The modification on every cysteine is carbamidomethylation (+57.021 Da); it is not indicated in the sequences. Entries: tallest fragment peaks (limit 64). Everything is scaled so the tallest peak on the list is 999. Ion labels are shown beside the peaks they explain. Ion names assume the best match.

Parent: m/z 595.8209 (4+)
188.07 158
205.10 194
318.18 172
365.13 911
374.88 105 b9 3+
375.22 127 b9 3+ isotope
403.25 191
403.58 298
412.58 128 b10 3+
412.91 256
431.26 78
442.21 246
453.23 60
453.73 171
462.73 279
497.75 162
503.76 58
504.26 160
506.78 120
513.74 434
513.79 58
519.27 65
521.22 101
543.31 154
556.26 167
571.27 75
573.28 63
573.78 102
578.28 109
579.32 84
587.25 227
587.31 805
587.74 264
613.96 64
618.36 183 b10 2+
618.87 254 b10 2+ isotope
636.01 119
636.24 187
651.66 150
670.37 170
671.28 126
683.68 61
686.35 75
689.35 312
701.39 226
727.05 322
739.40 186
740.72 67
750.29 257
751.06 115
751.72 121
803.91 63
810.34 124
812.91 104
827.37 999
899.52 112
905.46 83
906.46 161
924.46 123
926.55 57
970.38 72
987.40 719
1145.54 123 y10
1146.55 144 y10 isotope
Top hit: RRKLLEDNPIPSINEEPVNF
Certainty: speculative

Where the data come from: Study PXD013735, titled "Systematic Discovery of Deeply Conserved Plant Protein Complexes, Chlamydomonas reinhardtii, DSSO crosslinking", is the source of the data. The analysed material came from Chlamydomonas reinhardtii. The protease here was chymotrypsin. Instrument: Orbitrap Fusion Lumos (fragmentation by CID).